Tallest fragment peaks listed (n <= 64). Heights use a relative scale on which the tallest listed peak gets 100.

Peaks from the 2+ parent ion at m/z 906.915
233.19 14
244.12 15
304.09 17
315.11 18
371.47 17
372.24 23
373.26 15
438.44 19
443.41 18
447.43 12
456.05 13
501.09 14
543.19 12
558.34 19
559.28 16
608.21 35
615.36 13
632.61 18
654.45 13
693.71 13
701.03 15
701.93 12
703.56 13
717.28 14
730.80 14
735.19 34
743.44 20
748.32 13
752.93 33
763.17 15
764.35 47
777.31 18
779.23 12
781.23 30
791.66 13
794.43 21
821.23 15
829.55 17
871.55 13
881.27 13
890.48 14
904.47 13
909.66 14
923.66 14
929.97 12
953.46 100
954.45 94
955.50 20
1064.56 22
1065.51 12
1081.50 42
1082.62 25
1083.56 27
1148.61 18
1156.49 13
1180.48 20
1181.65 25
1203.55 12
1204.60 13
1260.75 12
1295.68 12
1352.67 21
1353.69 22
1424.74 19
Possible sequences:
- EMEAGDVQPNSFVFSR (90%)
Modified residues: none
Molecular formula: C78H117N21O27S
Calculated monoisotopic mass: 1811.8148 Da
Intensity explained: 24%
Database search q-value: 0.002
Observed mass: 1811.815 Da
Identified fragments: y8 at 953.46; y9 at 1081.50; y9 isotope at 1082.62; b3-H2O at 372.24; y9-NH3 at 1064.56; y12 isotope at 1353.69; y12 at 1352.67; y10 at 1180.48; a2 at 233.19; y9-NH3 isotope at 1065.51; y11 at 1295.68

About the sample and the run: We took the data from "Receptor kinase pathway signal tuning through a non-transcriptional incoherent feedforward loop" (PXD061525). The biological source of the sample is Arabidopsis thaliana. enzyme=trypsin. The experiment used Orbitrap Fusion as its mass spectrometer. Expect fragment mass errors of up to 0.5 m/z.